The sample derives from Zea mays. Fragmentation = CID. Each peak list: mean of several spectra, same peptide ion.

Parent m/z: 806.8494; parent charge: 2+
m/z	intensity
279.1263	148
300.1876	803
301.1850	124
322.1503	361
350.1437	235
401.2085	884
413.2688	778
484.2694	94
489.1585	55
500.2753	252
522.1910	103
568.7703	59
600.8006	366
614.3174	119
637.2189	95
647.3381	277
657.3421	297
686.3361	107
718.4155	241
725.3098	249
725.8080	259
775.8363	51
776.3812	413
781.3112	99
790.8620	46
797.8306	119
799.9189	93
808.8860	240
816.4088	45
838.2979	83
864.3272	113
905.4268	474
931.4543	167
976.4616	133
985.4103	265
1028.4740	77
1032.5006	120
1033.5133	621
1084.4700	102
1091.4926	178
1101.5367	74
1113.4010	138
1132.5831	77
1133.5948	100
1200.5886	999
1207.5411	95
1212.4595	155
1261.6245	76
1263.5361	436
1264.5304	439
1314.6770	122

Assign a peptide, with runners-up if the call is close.
  YWGDDAEEFVPER, probability 0.99

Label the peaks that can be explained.
y3 401.2085
y4 500.2753
y5 647.3381
y6 776.3812
y7 905.4268
y8 976.4616
y9 1091.4926
y11 1263.5361
y12++ 725.3098
b2 350.1437
b4 522.1910
b5 637.2189
b9 1113.4010
b10 1212.4595
a2 322.1503
parent-H2O++ 797.8306
y12++ isotope 725.8080
y11 isotope 1264.5304